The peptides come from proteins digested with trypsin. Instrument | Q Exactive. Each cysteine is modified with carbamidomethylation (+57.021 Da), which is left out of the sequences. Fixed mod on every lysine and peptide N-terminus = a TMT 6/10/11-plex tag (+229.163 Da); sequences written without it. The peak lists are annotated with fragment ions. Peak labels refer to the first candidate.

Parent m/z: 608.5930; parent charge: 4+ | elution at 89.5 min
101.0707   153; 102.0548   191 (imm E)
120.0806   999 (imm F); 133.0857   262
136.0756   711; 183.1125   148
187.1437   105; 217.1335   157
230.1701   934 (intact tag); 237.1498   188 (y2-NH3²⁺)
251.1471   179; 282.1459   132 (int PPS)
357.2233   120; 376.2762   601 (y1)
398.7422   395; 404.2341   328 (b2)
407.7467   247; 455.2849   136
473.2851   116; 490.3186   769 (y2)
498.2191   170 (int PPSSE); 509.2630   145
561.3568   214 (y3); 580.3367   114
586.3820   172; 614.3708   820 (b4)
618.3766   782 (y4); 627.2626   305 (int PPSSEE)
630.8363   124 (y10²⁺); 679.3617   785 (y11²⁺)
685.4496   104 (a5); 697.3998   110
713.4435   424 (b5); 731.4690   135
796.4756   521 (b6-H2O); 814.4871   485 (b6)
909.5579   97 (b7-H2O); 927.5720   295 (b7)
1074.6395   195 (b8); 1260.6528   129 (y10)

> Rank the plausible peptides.
SSPLVTLFPPSSEELGANK
Confidence in the match: 99%

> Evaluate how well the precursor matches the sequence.
Compared with the calculated m/z (608.5926), the error amounts to +0.7 ppm.